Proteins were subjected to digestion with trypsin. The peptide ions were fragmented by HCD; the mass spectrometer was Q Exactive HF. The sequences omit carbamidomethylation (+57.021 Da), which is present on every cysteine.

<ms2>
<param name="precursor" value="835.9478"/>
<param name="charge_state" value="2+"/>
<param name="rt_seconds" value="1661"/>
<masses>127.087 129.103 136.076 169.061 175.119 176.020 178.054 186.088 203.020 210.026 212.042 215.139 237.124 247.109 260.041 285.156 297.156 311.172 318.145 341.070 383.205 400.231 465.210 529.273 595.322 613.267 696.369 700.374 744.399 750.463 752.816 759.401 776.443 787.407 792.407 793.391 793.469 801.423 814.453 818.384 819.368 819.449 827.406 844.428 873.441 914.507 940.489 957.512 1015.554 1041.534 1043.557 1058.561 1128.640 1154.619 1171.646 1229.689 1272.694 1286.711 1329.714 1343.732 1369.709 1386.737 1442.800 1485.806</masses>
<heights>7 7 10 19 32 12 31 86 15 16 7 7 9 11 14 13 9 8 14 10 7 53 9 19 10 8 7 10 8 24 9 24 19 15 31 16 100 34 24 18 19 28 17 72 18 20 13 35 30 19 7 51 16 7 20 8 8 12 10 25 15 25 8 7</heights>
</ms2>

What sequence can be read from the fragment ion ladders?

The neutral mass of the precursor (m/z 835.9478, 2+) is 1669.881 Da.

y ladder (C-terminus first), start = water + proton (19.018):
y1 175.119: +156.101 = R
y3 400.231: +225.112 = possibly P + Q (order not shown)
y4 529.273: +129.042 = E
y5 700.374: +171.101 = K(+43.01)
y6 787.407: +87.033 = S
y7 844.428: +57.021 = G
y8 957.512: +113.084 = L/I
y9 1058.561: +101.049 = T
y10 1171.646: +113.085 = L/I
y11 1272.694: +101.048 = T
y12 1329.714: +57.020 = G
y13 1386.737: +57.023 = G
y14 1485.806: +99.069 = V
Remainder from the last y ion to MH+: 185.08 = possibly A + N, or G + Q (order not shown)

b series, N-terminal residue first, counted from a proton (1.007):
b2 186.088: +185.081 = possibly A + N, or G + Q (order not shown)
b3 285.156: +99.068 = V

So far the sequence reads (185.081 Da)VGGTLTLGSK[Carbamyl]E(225.112 Da)R, with masses in place of the unread parts. L = Leu or Ile.

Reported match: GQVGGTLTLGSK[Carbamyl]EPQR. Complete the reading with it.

The gap of 185.081 is GQ, calculated 185.080.
The gap of 225.112 is PQ, calculated 225.111.
Peptide mass: 1669.875 Da (calculated).

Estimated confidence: highly likely, 90%
Peak labels:
169.061	b2-NH3
175.119	y1
186.088	b2
215.139	int TL
285.156	b3
383.205	y3-NH3
400.231	y3
529.273	y4
595.322	b7-H2O
696.369	b8-H2O
700.374	y5
787.407	y6
827.406	y7-NH3
844.428	y7
940.489	y8-NH3
957.512	y8
1041.534	y9-NH3
1058.561	y9
1154.619	y10-NH3
1171.646	y10
1272.694	y11
1329.714	y12
1369.709	y13-NH3
1386.737	y13
1485.806	y14